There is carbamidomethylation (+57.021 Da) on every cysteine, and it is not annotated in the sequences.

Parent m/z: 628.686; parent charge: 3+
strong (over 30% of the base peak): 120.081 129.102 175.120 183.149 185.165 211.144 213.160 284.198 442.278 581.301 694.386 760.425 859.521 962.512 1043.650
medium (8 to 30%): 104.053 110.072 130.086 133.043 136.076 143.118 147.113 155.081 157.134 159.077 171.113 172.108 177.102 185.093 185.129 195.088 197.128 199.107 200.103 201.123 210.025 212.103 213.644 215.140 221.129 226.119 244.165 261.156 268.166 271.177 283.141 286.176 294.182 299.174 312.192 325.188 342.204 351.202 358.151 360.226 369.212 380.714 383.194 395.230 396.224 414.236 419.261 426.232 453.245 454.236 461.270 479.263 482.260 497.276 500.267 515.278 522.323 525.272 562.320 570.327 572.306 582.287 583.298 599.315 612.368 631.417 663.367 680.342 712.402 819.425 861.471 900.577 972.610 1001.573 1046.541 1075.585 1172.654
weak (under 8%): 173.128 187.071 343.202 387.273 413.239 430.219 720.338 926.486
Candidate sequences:
1. QATLGAGLPITTPTTTVNK, 99%
Molecular formula: C82H142N22O28
Calculated mass: 1883.0364 Da
Cleavages seen: 14 of 18
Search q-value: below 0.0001
Peak assignments: y1-H2O+ at 129.102, y1-NH3+ at 130.086, y1+ at 147.113, a2+ at 172.108, b2+ at 200.103, y2+ at 261.156, int. GLP at 268.166, b3-H2O+ at 283.141, int. ATL at 286.176, int. PIT-H2O at 294.182, int. LGAG at 299.174, int. PIT at 312.192, y3-NH3+ at 343.202, y3+ at 360.226, y7++ at 380.714, b4-H2O+ at 396.224, int. PITT at 413.239, b4+ at 414.236, b5-H2O+ at 453.245, b5-NH3+ at 454.236, y4+ at 461.270, b6-NH3+ at 525.272, y5+ at 562.320, b7-H2O+ at 581.301, b7-NH3+ at 582.287, b7+ at 599.315, y6+ at 663.367, b8-H2O+ at 694.386, b8+ at 712.402, y7+ at 760.425, y8+ at 861.471, y9+ at 962.512, y10+ at 1075.585, y11+ at 1172.654

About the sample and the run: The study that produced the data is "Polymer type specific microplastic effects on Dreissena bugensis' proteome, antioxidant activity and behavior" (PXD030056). The sample is from Dreissena rostriformis bugensis. Recorded for this sample: material: digestive gland. Cleaved with trypsin. Data were collected on Q Exactive HF-X.